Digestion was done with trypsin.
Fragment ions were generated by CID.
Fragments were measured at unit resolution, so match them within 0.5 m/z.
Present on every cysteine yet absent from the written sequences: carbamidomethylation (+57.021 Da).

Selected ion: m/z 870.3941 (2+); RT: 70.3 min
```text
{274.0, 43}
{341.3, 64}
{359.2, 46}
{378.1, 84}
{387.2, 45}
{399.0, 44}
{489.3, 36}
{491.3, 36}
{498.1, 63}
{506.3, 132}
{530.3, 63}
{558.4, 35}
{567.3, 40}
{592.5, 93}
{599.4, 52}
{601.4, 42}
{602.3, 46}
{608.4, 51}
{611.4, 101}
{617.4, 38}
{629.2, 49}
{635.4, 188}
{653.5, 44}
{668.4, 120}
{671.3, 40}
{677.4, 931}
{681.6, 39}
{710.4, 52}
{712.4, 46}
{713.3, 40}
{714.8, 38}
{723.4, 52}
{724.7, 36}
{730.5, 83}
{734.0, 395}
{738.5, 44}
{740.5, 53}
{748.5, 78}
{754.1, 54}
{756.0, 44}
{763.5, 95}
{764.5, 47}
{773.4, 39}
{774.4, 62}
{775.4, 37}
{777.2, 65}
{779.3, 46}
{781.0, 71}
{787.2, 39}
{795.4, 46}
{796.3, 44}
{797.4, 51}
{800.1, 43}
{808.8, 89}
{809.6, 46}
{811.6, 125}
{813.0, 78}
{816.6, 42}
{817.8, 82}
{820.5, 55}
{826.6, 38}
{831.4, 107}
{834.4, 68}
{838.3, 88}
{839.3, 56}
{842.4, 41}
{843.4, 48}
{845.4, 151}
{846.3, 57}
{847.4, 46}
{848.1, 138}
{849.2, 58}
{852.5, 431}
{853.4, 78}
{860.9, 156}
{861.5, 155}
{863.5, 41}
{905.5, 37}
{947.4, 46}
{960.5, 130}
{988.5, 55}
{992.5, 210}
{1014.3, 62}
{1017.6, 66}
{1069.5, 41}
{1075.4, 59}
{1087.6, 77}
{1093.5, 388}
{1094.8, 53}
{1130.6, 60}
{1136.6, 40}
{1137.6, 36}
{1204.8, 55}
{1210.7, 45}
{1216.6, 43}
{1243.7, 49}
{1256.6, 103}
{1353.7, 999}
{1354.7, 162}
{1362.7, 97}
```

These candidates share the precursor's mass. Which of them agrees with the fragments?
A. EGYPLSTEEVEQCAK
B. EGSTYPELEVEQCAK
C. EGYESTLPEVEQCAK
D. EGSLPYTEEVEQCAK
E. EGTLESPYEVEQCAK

D
Matched b and y ions: 10 for A, 10 for B, 8 for C, 16 for D and 11 for E.

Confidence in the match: 99%
Peak assignments:
359.2: a4
378.1: y3
387.2: b4
489.3: y4-NH3
506.3: y4
617.4: y5-H2O
635.4: y5
668.4: y11-H2O++
677.4: y11++
730.5: b7-H2O
734.0: y12++
748.5: b7
845.4: y7-H2O
846.3: y7-H2O iso1
861.5: parent-H2O++
863.5: y7
988.5: b9-H2O
992.5: y8
1087.6: b10-H2O
1093.5: y9
1216.6: b11-H2O
1256.6: y10
1353.7: y11
1354.7: y11 iso1
1362.7: b12